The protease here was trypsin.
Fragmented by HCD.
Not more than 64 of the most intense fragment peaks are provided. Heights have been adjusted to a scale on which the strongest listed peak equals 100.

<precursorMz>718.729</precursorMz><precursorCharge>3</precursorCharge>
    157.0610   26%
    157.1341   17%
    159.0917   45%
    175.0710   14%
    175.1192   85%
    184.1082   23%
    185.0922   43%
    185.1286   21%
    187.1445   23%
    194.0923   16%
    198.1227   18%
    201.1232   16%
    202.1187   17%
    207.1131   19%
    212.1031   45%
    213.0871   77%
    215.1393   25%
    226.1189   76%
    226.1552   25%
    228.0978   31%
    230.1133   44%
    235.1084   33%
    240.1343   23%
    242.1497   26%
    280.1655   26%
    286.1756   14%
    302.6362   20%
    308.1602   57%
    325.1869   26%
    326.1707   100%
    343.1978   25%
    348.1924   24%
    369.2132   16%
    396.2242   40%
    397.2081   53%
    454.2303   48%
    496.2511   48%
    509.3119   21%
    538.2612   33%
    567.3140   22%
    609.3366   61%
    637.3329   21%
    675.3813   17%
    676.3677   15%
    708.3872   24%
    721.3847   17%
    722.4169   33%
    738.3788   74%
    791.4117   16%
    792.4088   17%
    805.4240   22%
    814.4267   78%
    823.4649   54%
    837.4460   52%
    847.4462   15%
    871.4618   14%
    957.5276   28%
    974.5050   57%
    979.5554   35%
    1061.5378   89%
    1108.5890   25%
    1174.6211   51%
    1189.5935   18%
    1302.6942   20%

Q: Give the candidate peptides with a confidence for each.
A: QTLALPDLQLSHVTVFTDR
Probability correct: 0.90

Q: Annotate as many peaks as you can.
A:
* 326.1707 = b3-NH3
* 1061.5378 = y9
* 175.1192 = y1
* 814.4267 = y14^2
* 213.0871 = b2-NH3
* 738.3788 = y6
* 974.5050 = y8
* 397.2081 = b4-NH3
* 837.4460 = y7
* 1174.6211 = y10
* 454.2303 = internal PDLQ
* 212.1031 = b2-H2O
* 230.1133 = b2
* 396.2242 = b4-H2O
* 538.2612 = y4
* 325.1869 = b3-H2O
* 242.1497 = internal LQ
* 215.1393 = internal TL
* 343.1978 = b3
* 348.1924 = internal TVF
* 708.3872 = y12^2
* 187.1445 = internal TL-CO
* 805.4240 = y14-H2O^2
* 567.3140 = internal PDLQL
* 509.3119 = b5-H2O
* 185.1286 = internal LA
* 637.3329 = y5
* 202.1187 = a2
* 721.3847 = b7-H2O
* 157.1341 = internal LA-CO
* 201.1232 = internal LS
* 286.1756 = internal TLA